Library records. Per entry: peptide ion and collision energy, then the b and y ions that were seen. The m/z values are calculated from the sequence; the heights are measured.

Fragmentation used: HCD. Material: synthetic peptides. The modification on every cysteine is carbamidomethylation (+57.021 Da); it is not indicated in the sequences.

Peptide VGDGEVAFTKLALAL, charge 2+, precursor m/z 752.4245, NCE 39
132.102,840 y1;
157.097,610 b2;
203.139,1000 y2;
272.124,880 b3;
316.223,60 y3;
329.146,330 b4;
387.260,20 y4;
458.188,980 b5;
557.257,160 b6;
588.355,50 y11^2+;
628.294,170 b7;
628.439,190 y6;
729.487,130 y7;
775.362,90 b8;
876.410,50 b9;
876.555,50 y8;
947.592,70 y9;
1004.505,70 b10;
1046.661,20 y10;
1117.589,140 b11;
1188.626,180 b12

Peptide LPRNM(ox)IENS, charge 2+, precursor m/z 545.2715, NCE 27
106.050,80 y1;
211.144,30 b2;
220.093,500 y2;
314.665,220 b5^2+;
349.135,80 y3;
367.245,20 b3;
371.207,190 b6^2+;
435.729,480 b7^2+;
488.729,180 y8^2+;
492.750,520 b8^2+;
628.324,290 b5;
741.408,560 b6;
870.450,1000 b7;
879.399,70 y7;
976.452,170 y8;
984.493,80 b8

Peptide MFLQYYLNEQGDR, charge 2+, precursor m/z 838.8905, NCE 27
175.119,70 y1;
279.116,730 b2;
290.146,30 y2;
347.167,130 y3;
392.200,280 b3;
475.226,130 y4;
520.259,140 b4;
579.265,30 y9^2+;
604.269,130 y5;
643.294,40 y10^2+;
683.322,120 b5;
699.836,80 y11^2+;
718.311,460 y6;
831.396,500 y7;
846.385,60 b6;
959.470,30 b7;
994.459,860 y8;
1157.522,1000 y9;
1202.555,20 b9;
1285.581,450 y10;
1398.665,210 y11;
1545.733,20 y12

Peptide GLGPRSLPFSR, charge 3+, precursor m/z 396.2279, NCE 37
171.113,210 b2;
175.119,810 y1;
228.134,30 b3;
253.640,130 y4^2+;
262.151,240 y2;
409.219,550 y3;
431.748,60 y7^2+;
480.275,120 y8^2+;
481.288,90 b5;
506.272,1000 y4;
508.785,710 y9^2+;
565.327,100 y10^2+;
568.320,250 b6;
619.356,100 y5;
681.404,70 b7;
706.388,290 y6

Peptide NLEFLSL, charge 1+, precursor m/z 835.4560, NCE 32
219.134,160 y2;
228.134,1000 b2;
357.177,860 b3;
479.286,40 y4;
504.245,310 b4;
617.329,50 b5

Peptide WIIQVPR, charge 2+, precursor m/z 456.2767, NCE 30
175.119,10 y1;
272.172,660 y2;
300.171,150 b2;
306.695,20 y5^2+;
371.240,80 y3;
499.299,260 y4;
612.383,1000 y5;
725.467,290 y6

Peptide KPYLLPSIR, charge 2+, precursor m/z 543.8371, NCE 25
175.119,80 y1;
226.155,300 b2;
389.218,80 b3;
431.263,20 y7^2+;
472.288,440 y4;
479.790,1000 y8^2+;
502.302,110 b4;
585.372,290 y5;
615.386,170 b5;
698.456,300 y6;
799.471,10 b7;
861.519,500 y7;
912.555,40 b8;
958.572,740 y8

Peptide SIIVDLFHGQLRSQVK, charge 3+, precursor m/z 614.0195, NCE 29
147.113,80 y1;
201.123,300 b2;
246.181,10 y2;
314.207,120 b3;
413.276,20 b4;
458.272,20 y8^2+;
526.802,110 y9^2+;
528.303,10 b5;
600.336,150 y10^2+;
656.878,180 y11^2+;
714.391,570 y12^2+;
763.926,740 y13^2+;
820.468,1000 y14^2+;
858.516,20 y7;
915.537,70 y8;
1052.596,50 y9;
1199.664,20 y10